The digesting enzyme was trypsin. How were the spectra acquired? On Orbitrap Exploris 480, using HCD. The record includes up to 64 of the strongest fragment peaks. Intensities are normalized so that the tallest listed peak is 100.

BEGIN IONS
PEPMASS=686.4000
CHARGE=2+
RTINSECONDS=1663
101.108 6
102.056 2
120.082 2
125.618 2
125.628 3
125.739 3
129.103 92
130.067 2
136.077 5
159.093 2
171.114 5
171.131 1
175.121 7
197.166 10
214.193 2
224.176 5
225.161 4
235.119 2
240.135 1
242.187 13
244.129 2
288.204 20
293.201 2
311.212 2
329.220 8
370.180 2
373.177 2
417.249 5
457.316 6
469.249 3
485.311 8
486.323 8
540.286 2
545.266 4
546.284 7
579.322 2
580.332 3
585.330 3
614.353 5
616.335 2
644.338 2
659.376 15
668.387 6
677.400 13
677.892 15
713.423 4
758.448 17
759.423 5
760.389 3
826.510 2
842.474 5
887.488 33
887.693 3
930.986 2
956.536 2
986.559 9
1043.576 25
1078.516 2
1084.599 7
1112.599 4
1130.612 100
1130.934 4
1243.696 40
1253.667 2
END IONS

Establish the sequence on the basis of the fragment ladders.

In neutral form, the 2+ precursor at m/z 686.4000 has a mass of 1370.785 Da.

y series, reading in from the C-terminus, initial value water plus a proton (19.018):
y1 175.121: +156.103 = R
y2 288.204: +113.083 = L/I
y3 417.249: +129.045 = E
y5 659.376: +242.127 = a mass that would fit E + L/I, or K + N
y6 758.448: +99.072 = V
y7 887.488: +129.040 = E
y8 986.559: +99.071 = V
y9 1043.576: +57.017 = G
y10 1130.612: +87.036 = S
y11 1243.696: +113.084 = L/I
Whole peptide (MH+) minus the last y ion: 128.10 = K

The b series is read from the N-terminus and starts from a proton (1.007):
b2 242.187: +241.180 = a mass that would fit K + L/I
b3 329.220: +87.033 = S
b 485.311: +156.091 = a mass that would fit R, or G + V
b 614.353: +129.042 = E
b 713.423: +99.070 = V
b 826.510: +113.087 = L/I
b 1084.599: +258.089 = maybe E + E
Between the last b ion and the whole peptide (MH+ - H2O): 269.18 = a mass that would fit L/I + R

From b 826.510, y 417.249 and the neutral mass: 129.04 = E

The peptide in the match is KLSGVEVLEEIR, at 1370.777 Da by calculation. The masses do not tell L from I, so that choice is not read from the ladders.

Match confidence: 99%
Explained peaks: 175.121 -> y1 | 288.204 -> y2 | 417.249 -> y3 | 659.376 -> y5 | 758.448 -> y6 | 887.488 -> y7 | 986.559 -> y8 | 1043.576 -> y9 | 1130.612 -> y10 | 1243.696 -> y11 | 242.187 -> b2 | 329.220 -> b3 | 485.311 -> b5 | 614.353 -> b6 | 713.423 -> b7 | 826.510 -> b8 | 1084.599 -> b10 | 1112.599 -> y10-18 | 224.176 -> b2-18 | 225.161 -> b2-17 | 311.212 -> b3-18 | 101.108 -> a1 | 214.193 -> a2 | 457.316 -> a5 | 677.400 -> precursor-18(2+) | 677.892 -> precursor-17(2+) | 244.129 -> int. SGV | 373.177 -> int. SGVE | 102.056 -> imm. E